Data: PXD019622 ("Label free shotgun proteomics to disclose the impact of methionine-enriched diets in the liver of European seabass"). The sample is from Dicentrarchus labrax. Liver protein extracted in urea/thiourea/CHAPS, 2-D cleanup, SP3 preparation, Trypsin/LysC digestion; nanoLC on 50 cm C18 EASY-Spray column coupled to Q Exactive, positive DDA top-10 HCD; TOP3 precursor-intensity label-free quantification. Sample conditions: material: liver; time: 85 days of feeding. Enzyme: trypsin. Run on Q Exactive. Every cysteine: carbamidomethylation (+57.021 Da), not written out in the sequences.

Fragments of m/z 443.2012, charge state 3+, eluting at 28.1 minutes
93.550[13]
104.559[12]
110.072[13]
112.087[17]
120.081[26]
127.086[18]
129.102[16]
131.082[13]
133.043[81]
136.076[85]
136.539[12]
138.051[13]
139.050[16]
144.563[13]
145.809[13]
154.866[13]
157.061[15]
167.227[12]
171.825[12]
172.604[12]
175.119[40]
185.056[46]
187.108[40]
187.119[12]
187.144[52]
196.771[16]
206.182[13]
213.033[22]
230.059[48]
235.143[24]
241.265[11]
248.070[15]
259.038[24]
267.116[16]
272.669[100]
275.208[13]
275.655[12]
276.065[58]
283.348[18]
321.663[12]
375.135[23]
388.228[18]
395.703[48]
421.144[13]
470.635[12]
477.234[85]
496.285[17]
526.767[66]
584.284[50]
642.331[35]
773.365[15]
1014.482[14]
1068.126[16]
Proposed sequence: CDVYMDGGVRR
P(correct): 99%
Theoretical neutral mass: 1326.5809 Da | Error: +0.7 ppm | Explained intensity: 50% | Bond coverage: 6 of 10 | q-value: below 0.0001 | Organism: Dicentrarchus labrax | Stretches of unproven order: M5-D6, G7-R10
What each peak is:
y1+: 175.119
y5++: 272.669
y7++: 395.703
y8++: 477.234
y9++: 526.767
y10++: 584.284
b2+: 276.065
b3+: 375.135
y6-NH3+: 642.331
y7-NH3+: 773.365
a1+: 133.043
a2+: 248.070
R-NH3 immonium: 112.087
Y immonium: 136.076